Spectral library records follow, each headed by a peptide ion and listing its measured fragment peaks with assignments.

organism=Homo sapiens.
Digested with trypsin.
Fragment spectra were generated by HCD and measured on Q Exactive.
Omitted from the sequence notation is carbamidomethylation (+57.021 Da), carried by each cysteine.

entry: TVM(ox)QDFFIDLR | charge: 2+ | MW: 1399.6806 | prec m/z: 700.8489
	101.0715 <10> = imm Q
	102.0551 <12>
	118.0864 <10>
	120.0809 <38> = imm F
	129.1021 <9>
	130.0867 <6>
	136.0757 <21>
	143.1182 <7>
	147.1128 <15>
	157.1337 <7>
	159.0922 <15>
	165.0696 <13>
	171.0444 <6>
	173.1284 <72> = a2
	175.1189 <15> = y1
	177.0870 <6>
	183.1133 <6> = b2-H2O
	183.1496 <10>
	185.1289 <8>
	187.1439 <14>
	201.0870 <49>
	201.1234 <35> = b2
	211.1435 <12>
	212.1035 <9>
	215.1035 <11>
	215.1387 <25>
	226.1185 <12>
	227.1757 <7>
	228.1339 <10>
	229.1179 <28>
	246.1821 <7>
	249.1591 <10>
	263.1390 <21>
	268.1661 <8>
	273.1204 <6>
	276.1021 <23>
	277.1177 <9>
	288.2031 <84> = y2
	314.1168 <47>
	326.1432 <10>
	327.1317 <7>
	348.1584 <13> = b3
	374.2402 <17>
	381.2523 <6>
	382.2541 <6>
	385.1731 <6>
	385.2342 <8>
	391.1267 <15> = internal-M(ox)QD
	403.2294 <28> = y3
	413.7436 <6>
	426.2363 <6>
	427.2391 <11>
	439.2534 <6>
	440.2595 <8>
	443.1591 <60>
	454.2287 <13>
	455.2328 <28>
	456.3313 <12>
	473.3087 <7>
	479.2709 <8>
	500.7990 <19>
	513.3509 <10>
	516.3165 <19> = y4
	538.2267 <14> = internal-QDFF
	540.3234 <21>
	544.3490 <7>
	556.2462 <11>
	567.3144 <12>
	568.3172 <52>
	568.7875 <10> = y9-CH4SO++
	583.2694 <12>
	600.7883 <24> = y9++
	643.3897 <9>
	653.3173 <9>
	660.3382 <6>
	663.3831 <33> = y5
	668.8481 <6> = parent-CH4SO++
	681.3929 <8>
	693.3559 <8>
	707.2764 <6>
	724.2982 <11>
	769.4568 <39>
	790.4570 <14>
	810.4538 <35> = y6
	826.4785 <100>
	864.3585 <12>
	872.5414 <7>
	882.3737 <7>
	891.4379 <15>
	925.4794 <47> = y7
	927.4695 <9>
	939.5632 <35>
	1000.5958 <51>
	1004.5104 <7>
	1036.5206 <12>
	1053.5367 <49> = y8
	1136.5807 <21> = y9-CH4SO
	1138.5585 <8>
	1158.4960 <7>
	1200.5723 <29> = y9
END
ID confidence: 99%